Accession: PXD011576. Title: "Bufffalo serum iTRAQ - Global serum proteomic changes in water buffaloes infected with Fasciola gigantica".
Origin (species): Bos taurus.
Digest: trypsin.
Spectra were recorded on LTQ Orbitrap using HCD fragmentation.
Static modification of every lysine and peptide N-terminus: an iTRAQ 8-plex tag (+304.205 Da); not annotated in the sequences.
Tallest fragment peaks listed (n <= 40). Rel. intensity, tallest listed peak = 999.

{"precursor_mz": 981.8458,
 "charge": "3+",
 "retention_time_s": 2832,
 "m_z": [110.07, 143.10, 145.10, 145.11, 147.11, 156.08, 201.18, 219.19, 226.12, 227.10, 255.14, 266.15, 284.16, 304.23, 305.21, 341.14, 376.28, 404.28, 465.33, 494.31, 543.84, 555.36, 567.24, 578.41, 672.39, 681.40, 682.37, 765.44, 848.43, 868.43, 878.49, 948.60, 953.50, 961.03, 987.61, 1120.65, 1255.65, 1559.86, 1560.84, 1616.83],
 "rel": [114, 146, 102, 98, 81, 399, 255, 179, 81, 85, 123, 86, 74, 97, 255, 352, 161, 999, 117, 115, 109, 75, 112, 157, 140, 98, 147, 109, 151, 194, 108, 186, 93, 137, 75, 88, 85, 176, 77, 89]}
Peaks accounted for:
y1 +H 156.08
y2 +V 255.14
y7 848.43
b3 +SKY 987.61
b3^2 494.31
b4^2 +V 543.84
b7^2 +TSS 681.40
b9^2 +PA 765.44
b11^2 +PE 878.49
b7-H2O^2 672.39
PAP internal 266.15
PSV internal 284.16
PQD internal 341.14
PEPQD internal 567.24
imm. H 110.07
cleaved tag 305.21
Best match: SKYVTSSPAPEPQDPSVYFVH [90%]
PTMs: only the fixed ones
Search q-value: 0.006
Neutral mass: 2942.516 Da
Residues whose order the peaks leave open: S1-Y3, T5-S7, P8-A9, P10-E11, P12-D14, P15-F19